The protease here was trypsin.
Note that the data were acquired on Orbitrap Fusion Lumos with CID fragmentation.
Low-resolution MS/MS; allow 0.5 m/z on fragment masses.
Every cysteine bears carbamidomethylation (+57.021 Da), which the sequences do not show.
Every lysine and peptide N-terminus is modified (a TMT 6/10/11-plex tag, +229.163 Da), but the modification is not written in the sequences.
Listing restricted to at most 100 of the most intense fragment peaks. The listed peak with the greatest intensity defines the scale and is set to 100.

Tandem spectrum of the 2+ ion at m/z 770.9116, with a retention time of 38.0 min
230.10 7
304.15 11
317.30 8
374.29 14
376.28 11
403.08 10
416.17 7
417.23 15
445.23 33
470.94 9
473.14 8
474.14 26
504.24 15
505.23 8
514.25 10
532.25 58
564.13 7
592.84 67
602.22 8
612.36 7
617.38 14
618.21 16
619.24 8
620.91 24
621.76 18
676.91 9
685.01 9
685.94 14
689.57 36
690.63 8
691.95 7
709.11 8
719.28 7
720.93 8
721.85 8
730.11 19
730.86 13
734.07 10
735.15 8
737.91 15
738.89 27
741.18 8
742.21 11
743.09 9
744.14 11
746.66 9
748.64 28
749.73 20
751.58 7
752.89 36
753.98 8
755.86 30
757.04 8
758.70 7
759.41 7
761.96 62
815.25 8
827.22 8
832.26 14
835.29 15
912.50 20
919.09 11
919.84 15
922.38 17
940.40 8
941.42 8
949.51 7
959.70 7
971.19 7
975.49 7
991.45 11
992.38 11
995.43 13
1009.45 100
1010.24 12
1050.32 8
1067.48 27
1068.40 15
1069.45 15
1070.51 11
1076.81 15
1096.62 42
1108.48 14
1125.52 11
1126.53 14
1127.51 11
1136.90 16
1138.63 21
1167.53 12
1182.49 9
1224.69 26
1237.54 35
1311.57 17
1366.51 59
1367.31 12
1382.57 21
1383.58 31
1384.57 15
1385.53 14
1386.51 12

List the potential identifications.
{"SGASPPPVSELDR": "99%"}

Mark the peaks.
y_9: 1009.45
precursor-18^2: 761.96
b_12: 1366.51
y_4 or b_4: 532.25
y_10: 1096.62
b_3: 445.23
y_12: 1224.69
b_10: 1138.63
y_8: 912.50
b_8: 922.38
a_4: 504.24
a_3: 417.23
b_2: 374.29
y_11: 1167.53
b_9-18 or y_9-18: 991.45
b_4-18 or y_4-18: 514.25
y_3: 403.08
b_1: 317.30
y_7: 815.25
y_5-17: 602.22

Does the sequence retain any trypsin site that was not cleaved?
None present.

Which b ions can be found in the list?
b1, b2, b3, b8, b10 and b12.

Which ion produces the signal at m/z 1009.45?
The peak at m/z 1009.45 is the ion y_9, which here means the last 9 residues (PPPVSELDR), charge 1+.